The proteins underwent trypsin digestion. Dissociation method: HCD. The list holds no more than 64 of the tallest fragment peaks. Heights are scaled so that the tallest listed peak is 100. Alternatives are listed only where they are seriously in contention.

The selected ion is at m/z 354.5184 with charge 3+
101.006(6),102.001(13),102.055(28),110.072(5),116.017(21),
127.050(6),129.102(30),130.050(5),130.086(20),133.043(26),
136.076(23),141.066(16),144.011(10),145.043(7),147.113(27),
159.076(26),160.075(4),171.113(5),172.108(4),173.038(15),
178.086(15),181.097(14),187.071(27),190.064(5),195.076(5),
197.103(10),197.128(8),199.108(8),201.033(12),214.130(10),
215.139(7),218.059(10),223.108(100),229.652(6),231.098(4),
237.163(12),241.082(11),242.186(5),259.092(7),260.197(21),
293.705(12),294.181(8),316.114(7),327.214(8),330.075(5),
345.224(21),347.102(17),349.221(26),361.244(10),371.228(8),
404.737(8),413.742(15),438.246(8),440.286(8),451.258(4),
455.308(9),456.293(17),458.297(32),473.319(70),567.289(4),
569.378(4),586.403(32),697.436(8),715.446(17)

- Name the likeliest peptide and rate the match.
  - C(cam)GEELGRLK (very strong)

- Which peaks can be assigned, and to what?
  147.113 y1
260.197 y2
473.319 y4
237.163 y4++
586.403 y5
293.705 y5++
715.446 y6
451.258 y8++
218.059 b2
347.102 b3
129.102 y1-H2O
130.086 y1-NH3
242.186 y2-H2O
455.308 y4-H2O
456.293 y4-NH3
569.378 y5-NH3
697.436 y6-H2O
349.221 y6-H2O++
413.742 y7-H2O++
133.043 a1
190.064 a2
316.114 internal-GEE
327.214 internal-LGR
102.055 imm. E